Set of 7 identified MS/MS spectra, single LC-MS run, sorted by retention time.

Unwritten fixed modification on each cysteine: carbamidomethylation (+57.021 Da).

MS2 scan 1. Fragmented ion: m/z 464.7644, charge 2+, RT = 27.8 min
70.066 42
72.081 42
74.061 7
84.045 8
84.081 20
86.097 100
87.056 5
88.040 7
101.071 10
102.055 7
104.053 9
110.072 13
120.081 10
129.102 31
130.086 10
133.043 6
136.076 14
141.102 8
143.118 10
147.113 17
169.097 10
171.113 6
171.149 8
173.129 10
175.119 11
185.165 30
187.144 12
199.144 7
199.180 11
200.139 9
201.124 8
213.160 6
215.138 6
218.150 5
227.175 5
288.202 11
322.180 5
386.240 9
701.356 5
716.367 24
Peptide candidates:
#1 LVGQQDIR - fairly high, 90%
PTMs: none; Chemical formula: C39H69N13O13; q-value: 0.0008; From protein: Uncharacterized protein (GL50803_0031998, A8BJQ4)
What each peak is:
- 72.081: imm(V)
- 84.045: imm(Q-NH3)
- 86.097: imm(L/I)
- 88.040: imm(D)
- 101.071: imm(Q)
- 175.119: y1
- 185.165: a2
- 213.160: b2
- 288.202: y2
- 716.367: y6

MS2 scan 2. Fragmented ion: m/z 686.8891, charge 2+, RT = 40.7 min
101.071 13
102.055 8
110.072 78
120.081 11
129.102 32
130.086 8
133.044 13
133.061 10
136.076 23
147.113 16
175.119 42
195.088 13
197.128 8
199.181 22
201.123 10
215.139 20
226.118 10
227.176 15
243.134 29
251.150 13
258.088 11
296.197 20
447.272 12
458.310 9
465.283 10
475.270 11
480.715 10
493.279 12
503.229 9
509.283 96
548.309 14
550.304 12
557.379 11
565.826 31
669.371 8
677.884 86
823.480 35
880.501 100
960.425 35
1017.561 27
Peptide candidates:
#1 ELLHGHEVALVR - high, 99%
PTMs: none; Chemical formula: C61H101N19O17; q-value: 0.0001; From protein: Ribosomal protein L13a (GL50803_0011247, A8BU75)
What each peak is:
- 102.055: a1
- 110.072: imm(H)
- 175.119: y1
- 195.088: int. HG
- 199.181: int. LL-CO
- 215.139: a2
- 227.176: int. LL
- 243.134: b2
- 251.150: int. LH
- 458.310: y4
- 465.283: a4
- 475.270: b4-H2O
- 493.279: b4
- 509.283: y9++
- 550.304: b5
- 557.379: y5
- 565.826: y10++
- 677.884: prec-H2O++
- 823.480: y7
- 880.501: y8
- 1017.561: y9

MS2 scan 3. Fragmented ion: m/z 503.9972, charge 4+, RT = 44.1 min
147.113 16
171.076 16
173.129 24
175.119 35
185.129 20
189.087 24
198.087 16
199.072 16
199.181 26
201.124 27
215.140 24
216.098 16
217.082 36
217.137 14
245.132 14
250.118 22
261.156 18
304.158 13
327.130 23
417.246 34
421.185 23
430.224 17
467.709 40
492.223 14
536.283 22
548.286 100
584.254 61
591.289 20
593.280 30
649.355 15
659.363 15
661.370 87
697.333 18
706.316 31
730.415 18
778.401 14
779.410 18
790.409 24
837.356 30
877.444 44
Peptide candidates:
#1 IMHTPGHTPGSSLLYCNK - fairly high, 90%
PTMs: only the fixed ones; Chemical formula: C87H137N25O26S2; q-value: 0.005; From protein: Hydroxyacylglutathione hydrolase (GL50803_0015305, A8B798)
What each peak is:
- 147.113: y1
- 217.137: a2
- 245.132: b2
- 261.156: y2
- 421.185: y3
- 584.254: y4
- 593.280: b12-H2O++
- 697.333: y5

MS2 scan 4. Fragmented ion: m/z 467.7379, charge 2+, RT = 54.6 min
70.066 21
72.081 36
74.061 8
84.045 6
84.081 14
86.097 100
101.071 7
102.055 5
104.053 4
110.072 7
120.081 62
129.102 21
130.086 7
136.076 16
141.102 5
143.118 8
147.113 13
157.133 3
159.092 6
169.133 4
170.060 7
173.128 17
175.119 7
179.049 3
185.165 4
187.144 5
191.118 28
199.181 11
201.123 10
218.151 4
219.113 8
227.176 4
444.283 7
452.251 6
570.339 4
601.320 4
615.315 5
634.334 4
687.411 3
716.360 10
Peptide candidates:
#1 AFTYSFAK - high, 99%
PTMs: none; Chemical formula: C46H63N9O12; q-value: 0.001; From protein: Glucose-6-phosphate isomerase (GL50803_009115, E2RTY6)
What each peak is:
- 74.061: imm(T)
- 84.081: imm(K-NH3)
- 120.081: imm(F)
- 129.102: y1-H2O
- 130.086: y1-NH3
- 136.076: imm(Y)
- 147.113: y1
- 191.118: a2
- 201.123: y2-NH3
- 218.151: y2
- 219.113: b2
- 452.251: y4
- 615.315: y5
- 716.360: y6

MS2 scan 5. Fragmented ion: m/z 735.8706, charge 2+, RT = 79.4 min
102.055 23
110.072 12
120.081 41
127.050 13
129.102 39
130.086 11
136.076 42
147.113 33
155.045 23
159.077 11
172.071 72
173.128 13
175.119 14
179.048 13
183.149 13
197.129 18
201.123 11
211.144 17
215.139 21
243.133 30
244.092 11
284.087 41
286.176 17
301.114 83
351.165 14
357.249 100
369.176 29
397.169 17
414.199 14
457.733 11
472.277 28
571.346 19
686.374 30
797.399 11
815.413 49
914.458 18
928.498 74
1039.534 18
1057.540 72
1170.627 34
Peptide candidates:
#1 GNELELEDVDPLK - high, 99%
PTMs: none; Chemical formula: C63H103N15O25; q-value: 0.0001; From protein: Uncharacterized protein (GL50803_0016731, A8B617)
What each peak is:
- 102.055: imm(E)
- 129.102: y1-H2O
- 130.086: y1-NH3
- 147.113: y1
- 155.045: b2-NH3
- 172.071: b2
- 183.149: int. PL-CO
- 211.144: int. PL
- 215.139: int. EL-CO
- 243.133: int. EL
- 244.092: int. NE
- 284.087: b3-NH3
- 301.114: b3
- 357.249: y3
- 397.169: b4-NH3
- 414.199: b4
- 472.277: y4
- 571.346: y5
- 686.374: y6
- 797.399: y7-H2O
- 815.413: y7
- 928.498: y8
- 1039.534: y9-H2O
- 1057.540: y9
- 1170.627: y10

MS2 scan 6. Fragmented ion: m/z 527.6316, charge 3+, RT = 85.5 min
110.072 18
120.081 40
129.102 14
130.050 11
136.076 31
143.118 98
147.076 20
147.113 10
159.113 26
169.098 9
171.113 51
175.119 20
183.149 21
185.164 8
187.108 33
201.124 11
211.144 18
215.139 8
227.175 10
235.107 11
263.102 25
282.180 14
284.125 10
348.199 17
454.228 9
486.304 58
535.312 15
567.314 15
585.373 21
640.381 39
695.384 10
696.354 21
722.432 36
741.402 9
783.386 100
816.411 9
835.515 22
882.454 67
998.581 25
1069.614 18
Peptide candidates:
#1 VSDPLAYLHVPLTR - high, 99%
PTMs: none; Chemical formula: C73H117N19O20; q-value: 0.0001; From protein: Uncharacterized protein (GL50803_008049, A8B6L5)
What each peak is:
- 110.072: imm(H)
- 136.076: imm(Y)
- 159.113: a2
- 169.098: b2-H2O
- 175.119: y1
- 187.108: b2
- 282.180: int. PLA
- 284.125: b3-H2O
- 486.304: y4
- 535.312: y9++
- 585.373: y5
- 640.381: y11++
- 695.384: int. PLAYLH
- 722.432: y6
- 835.515: y7
- 998.581: y8
- 1069.614: y9

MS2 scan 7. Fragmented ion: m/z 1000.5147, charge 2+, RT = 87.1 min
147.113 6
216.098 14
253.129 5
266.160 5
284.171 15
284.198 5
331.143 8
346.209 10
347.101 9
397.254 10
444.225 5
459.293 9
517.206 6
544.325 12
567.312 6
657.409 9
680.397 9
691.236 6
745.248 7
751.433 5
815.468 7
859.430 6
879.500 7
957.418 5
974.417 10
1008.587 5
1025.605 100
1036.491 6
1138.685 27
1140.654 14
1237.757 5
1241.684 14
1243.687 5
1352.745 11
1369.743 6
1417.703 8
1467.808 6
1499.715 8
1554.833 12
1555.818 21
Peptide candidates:
#1 ETSQSDDVLPIEQVIAQK - high, 99%
PTMs: none; Chemical formula: C85H142N22O33; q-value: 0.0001; From protein: Uncharacterized protein (GL50803_00102728, A8B397)
What each peak is:
- 147.113: y1
- 216.098: int. SQ
- 346.209: y3
- 459.293: y4
- 567.312: int. PIEQV
- 680.397: int. PIEQVI
- 815.468: y7
- 957.418: b9-H2O
- 1008.587: y9-NH3
- 1025.605: y9
- 1138.685: y10
- 1237.757: y11
- 1467.808: y13
- 1554.833: y14
Likely co-fragmented peptide: IGICGEQTDPASILFLHK, charge 2, m/z 1000.02; its peaks: y2 284.171, b3 284.198, y3 397.254, b4 444.225, y4 544.325, y5 657.409, y11 1241.684, y12 1369.743, y14 1555.818

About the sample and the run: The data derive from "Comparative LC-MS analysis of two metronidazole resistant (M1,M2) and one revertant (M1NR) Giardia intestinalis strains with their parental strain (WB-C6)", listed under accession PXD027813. Sample organism: Giardia lamblia ATCC 50803. Conditions of this sample: material: trophozoite cells; medium: TYI-S-33; strain: WB-C6; genotype: parental, metronidazole sensitive. Digestion of the proteins employed trypsin. Measured on Q Exactive Plus (HCD).